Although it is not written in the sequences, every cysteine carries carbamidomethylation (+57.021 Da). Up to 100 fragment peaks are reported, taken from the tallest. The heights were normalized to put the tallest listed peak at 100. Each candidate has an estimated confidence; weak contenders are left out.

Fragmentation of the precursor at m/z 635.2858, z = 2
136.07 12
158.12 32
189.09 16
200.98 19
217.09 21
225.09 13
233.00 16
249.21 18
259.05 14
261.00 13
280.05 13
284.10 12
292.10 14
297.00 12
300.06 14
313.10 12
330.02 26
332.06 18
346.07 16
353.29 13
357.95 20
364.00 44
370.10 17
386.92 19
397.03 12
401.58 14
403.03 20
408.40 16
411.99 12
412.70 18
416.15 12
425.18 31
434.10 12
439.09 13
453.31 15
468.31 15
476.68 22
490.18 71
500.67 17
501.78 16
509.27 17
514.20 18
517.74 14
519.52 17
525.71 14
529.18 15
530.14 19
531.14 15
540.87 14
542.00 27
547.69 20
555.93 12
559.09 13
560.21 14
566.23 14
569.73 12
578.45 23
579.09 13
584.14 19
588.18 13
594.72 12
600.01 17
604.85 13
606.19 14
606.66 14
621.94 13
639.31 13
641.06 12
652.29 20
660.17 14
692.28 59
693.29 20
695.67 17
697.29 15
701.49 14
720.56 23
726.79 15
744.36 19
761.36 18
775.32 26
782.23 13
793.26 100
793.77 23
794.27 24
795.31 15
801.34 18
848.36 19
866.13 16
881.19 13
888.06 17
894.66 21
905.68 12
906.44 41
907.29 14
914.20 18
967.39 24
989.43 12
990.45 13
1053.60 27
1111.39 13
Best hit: SEM(+15.99)LTSDISDR
Posterior probability: 99%
Modified residues: oxidation on M3
Molecular formula: C49H84N14O23S
Precursor error: +1.3 ppm
Intensity explained: 25%
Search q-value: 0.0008
Source protein: 4-alpha-glucanotransferase (Tery_1296, Q116E8)
Protein positions: 478-488
Protein's organism: Trichodesmium erythraeum
Stretches of unproven order: S1-E2, S6-D7, I8-R11
Fragment assignments:
y7	793.26
y4	490.18
y6	692.28
b3	364.00
y8	906.44
y1-NH3	158.12
y9	1053.60
b2	217.09
y6 isotope	693.29
a2	189.09
b3-H2O	346.07
y8 isotope	907.29
b5-H2O	560.21

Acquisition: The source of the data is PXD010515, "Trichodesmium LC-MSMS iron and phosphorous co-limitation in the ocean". The sample was obtained from Trichodesmium erythraeum IMS101. Digestion enzyme: trypsin. The instrument was Orbitrap Fusion. Fragment masses are of low resolution, good to about 0.5 m/z.